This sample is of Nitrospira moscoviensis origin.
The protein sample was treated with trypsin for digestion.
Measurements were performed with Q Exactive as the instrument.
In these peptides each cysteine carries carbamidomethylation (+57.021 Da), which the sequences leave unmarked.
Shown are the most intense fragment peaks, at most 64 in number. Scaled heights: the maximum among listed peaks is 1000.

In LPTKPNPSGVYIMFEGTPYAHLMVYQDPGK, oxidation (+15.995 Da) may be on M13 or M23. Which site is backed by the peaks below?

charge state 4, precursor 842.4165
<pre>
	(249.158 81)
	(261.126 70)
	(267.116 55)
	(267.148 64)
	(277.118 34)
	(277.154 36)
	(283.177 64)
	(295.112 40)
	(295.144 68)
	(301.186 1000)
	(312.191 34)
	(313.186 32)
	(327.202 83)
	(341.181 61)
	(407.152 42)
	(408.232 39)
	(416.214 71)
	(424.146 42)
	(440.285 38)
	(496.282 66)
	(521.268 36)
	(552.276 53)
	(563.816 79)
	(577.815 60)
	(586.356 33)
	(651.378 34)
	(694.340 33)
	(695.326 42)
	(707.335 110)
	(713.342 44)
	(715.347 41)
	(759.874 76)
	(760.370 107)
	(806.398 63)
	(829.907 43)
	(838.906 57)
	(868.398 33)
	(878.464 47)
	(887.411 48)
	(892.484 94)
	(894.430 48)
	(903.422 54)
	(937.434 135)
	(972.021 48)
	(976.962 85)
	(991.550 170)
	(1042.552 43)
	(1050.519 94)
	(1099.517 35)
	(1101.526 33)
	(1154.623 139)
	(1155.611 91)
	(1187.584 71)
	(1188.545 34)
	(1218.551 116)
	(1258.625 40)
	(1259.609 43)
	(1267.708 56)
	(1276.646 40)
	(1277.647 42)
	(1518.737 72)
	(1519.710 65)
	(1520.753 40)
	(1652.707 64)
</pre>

M13 carries the modification: LPTKPNPSGVYIM(+15.99)FEGTPYAHLMVYQDPGK. There is a fit between y8 at 937.434, y17^2 at 976.962 and y9 at 1050.519 and M13, and none between y8 at 937.434, y17^2 at 976.962 and y9 at 1050.519 and M23.

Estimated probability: 0.99
Fragment assignments: {"301.186": "y3", "416.214": "y4", "707.335": "y6", "806.398": "y7", "937.434": "y8", "1050.519": "y9", "1187.584": "y10", "1258.625": "y11", "1518.737": "y13", "759.874": "y13^2", "838.906": "y15^2", "903.422": "y16^2", "976.962": "y17^2", "1188.545": "y20^2", "312.191": "b3", "440.285": "b4", "651.378": "b6", "892.484": "b9", "991.550": "b10", "496.282": "b10^2", "1154.623": "b11", "577.815": "b11^2", "1267.708": "b12", "283.177": "y3-H2O", "829.907": "y15-H2O^2", "894.430": "y16-H2O^2", "1519.710": "y27-NH3^2", "249.158": "int(YI-CO)", "261.126": "int(IM(+15.99))", "267.116": "int(M(+15.99)F-CO)", "277.118": "int(FE)", "277.154": "int(YI)", "295.112": "int(M(+15.99)F)", "327.202": "int(PTK)", "341.181": "int(PSGV)", "407.152": "int(YQD)", "552.276": "int(PNPSGV)", "713.342": "int(PYAHLM)", "760.370": "y13^2 iso1"}